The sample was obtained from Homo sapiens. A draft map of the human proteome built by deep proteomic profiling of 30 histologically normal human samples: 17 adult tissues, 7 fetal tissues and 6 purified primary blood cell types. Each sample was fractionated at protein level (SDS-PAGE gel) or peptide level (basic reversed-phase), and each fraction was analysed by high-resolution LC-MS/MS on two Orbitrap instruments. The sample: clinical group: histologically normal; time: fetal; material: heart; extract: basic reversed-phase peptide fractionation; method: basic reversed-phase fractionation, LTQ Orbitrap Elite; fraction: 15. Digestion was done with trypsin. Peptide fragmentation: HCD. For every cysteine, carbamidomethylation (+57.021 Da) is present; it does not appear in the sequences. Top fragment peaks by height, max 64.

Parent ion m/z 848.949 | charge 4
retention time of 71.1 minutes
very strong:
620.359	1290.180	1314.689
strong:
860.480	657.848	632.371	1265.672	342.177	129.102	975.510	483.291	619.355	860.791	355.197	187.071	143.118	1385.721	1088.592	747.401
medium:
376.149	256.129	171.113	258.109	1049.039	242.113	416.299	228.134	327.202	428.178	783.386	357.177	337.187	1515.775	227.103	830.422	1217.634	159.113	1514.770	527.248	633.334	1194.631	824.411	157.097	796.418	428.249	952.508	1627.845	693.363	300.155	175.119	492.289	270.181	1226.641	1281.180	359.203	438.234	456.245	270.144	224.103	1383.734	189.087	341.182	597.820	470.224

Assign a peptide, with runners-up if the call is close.
VGLGEATSVPGTVKPEDKLEAPELDLDSELRK
Confidence in the match: high

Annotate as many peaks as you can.
  129.102 a2
  143.118 internal GL-CO
  157.097 b2
  171.113 internal GL
  187.071 internal GE
  189.087 internal TS
  227.103 internal PE
  228.134 internal GLG
  256.129 internal PGT
  258.109 internal GEA
  270.181 b3
  300.155 internal LGE
  327.202 b4
  337.187 internal KPE-H2O
  341.182 internal SVPG
  355.197 internal KPE
  357.177 internal GLGE
  416.299 y3
  428.249 a5
  438.234 b5-H2O
  456.245 b5
  470.224 internal KPED
  483.291 internal PGTVK
  632.371 y5
  657.848 y11 2+
  693.363 y12 2+
  747.401 y6
  796.418 b9-H2O
  860.480 y7
  975.510 y8
  1049.039 y18 2+
  1088.592 y9
  1217.634 y10
  1281.180 y23-H2O 2+
  1290.180 y23 2+
  1314.689 y11
  1385.721 y12
  1514.770 y13
  1515.775 y13 iso1
  1627.845 y14

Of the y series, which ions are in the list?
y3, y5, y6, y7, y8, y9, y10, y11, y12, y13, y14, y18 and y23.

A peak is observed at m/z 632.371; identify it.
The ion observed at m/z 632.371 is y5. It represents the last 5 residues (SELRK), charge 1+.